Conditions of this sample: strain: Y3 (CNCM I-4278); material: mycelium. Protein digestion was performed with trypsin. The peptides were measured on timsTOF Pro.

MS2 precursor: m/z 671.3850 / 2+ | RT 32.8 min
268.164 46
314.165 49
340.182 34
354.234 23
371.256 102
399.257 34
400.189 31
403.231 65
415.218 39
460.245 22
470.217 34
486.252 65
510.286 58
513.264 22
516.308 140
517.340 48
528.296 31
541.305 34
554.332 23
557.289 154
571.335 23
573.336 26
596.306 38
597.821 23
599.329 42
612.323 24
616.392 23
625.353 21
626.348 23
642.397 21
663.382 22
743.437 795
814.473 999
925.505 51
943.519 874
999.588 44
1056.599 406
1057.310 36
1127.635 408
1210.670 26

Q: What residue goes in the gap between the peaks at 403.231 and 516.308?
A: Observed difference: 113.077. Matching residue: leucine or isoleucine (L/I). Residue mass: 113.084.

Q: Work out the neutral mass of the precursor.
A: 1340.755 Da, where the mass equals 2 times (m/z − 1.00728).

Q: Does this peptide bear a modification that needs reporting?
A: No, none.

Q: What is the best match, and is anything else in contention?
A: ITALEAAGVIVER
P(correct): 0.99

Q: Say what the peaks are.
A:
m/z 403.231: y3
m/z 516.308: y4
m/z 743.437: y7
m/z 814.473: y8
m/z 943.519: y9
m/z 1056.599: y10
m/z 1127.635: y11
m/z 399.257: b4
m/z 528.296: b5
m/z 599.329: b6
m/z 925.505: y9-H2O
m/z 1210.670: y12-H2O
m/z 268.164: b3-H2O
m/z 510.286: b5-H2O
m/z 415.218: int TALE

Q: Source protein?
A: Succinate--CoA ligase [ADP-forming] subunit alpha, mitochondrial (PDIGIT_LOCUS7086, A0A9W4UGU1), residues 297 to 309.

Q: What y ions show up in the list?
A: y3, y4, y7, y8, y9, y10 and y11.